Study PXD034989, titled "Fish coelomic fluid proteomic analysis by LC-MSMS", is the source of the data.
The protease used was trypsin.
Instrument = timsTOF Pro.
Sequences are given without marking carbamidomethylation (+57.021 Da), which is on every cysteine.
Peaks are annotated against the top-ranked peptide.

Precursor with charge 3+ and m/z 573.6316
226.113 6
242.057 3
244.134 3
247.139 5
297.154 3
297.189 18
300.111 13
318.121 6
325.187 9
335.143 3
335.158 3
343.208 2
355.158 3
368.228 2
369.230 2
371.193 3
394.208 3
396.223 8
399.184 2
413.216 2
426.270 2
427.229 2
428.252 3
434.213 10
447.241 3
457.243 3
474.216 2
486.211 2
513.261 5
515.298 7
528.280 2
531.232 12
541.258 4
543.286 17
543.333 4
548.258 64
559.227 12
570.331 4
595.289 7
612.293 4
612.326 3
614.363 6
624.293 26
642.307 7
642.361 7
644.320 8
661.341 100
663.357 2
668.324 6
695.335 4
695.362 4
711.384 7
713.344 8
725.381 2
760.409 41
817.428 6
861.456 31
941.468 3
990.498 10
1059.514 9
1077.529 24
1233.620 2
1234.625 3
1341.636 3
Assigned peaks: 434.213 = y3+ +VCR, 548.258 = y4+ +N, 661.341 = y5+ +L, 760.409 = y6+ +V, 861.456 = y7+ +T, 990.498 = y8+ +E, 1077.529 = y9+ +S, 1233.620 = y11+ +GV, 543.286 = b6+, 642.361 = b7+ +V, 318.121 = y2-NH3+, 531.232 = y4-NH3+, 644.320 = y5-NH3+, 1059.514 = y9-H2O+, 711.384 = b8-H2O+, 941.468 = b10-H2O+, 515.298 = a6+, 614.363 = a7+, 297.154 = internal APAG, 325.187 = internal PAGV, 426.270 = internal VLNV, 541.258 = internal PAGVSE
ID: VFAPAGVSETVLNVCR (confidence 0.99)
Modified residues: only the fixed ones
Chemical formula: C75H123N21O23S
Calculated mass: 1717.8821 Da
Mass error: -5.3 ppm
Explained intensity: 65%
Bonds covered: 9 of 15
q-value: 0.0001
Observed mass: 1717.873 Da